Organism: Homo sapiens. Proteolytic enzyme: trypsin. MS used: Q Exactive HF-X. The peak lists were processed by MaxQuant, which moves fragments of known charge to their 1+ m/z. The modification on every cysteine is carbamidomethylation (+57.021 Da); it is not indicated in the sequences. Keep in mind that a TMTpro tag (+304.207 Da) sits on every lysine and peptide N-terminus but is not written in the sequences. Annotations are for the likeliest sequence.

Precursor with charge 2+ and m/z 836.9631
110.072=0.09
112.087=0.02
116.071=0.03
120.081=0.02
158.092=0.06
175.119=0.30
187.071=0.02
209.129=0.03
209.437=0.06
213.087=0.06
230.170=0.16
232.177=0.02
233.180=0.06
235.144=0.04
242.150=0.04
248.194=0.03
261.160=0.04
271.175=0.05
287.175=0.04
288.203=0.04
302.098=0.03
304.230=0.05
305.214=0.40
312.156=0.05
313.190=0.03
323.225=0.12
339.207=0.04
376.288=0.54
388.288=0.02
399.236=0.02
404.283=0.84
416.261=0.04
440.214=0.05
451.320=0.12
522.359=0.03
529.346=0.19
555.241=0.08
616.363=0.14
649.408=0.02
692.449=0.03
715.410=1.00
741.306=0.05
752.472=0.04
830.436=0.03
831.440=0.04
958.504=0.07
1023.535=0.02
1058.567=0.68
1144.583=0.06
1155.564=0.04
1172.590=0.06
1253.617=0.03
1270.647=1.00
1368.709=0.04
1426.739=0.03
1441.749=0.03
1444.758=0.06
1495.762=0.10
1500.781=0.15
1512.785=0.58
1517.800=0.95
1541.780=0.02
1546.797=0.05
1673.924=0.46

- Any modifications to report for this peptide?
  None to report.

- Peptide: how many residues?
  A total of 12 residues.

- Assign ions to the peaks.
  immonium R-NH3 = 112.087 | y1-NH3 = 158.092 | y1 = 175.119 | y2-NH3 = 271.175 | y2 = 288.203 | int DGE = 302.098 | whole tag = 305.214 | int PDV = 312.156 | a1 = 376.288 | y3-NH3 = 399.236 | b1 = 404.283 | y3 = 416.261 | int PDVQ = 440.214 | y4 = 529.346 | int PDVQD = 555.241 | b3 = 616.363 | y6 = 715.410 | y7 = 830.436 | b8 = 1144.583 | y10-NH3 = 1155.564 | y10 = 1172.590 | b10-NH3 = 1368.709

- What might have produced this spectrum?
  - VPDVQDGELQLR	0.99

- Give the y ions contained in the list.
  y1, y2, y3, y4, y6, y7 and y10.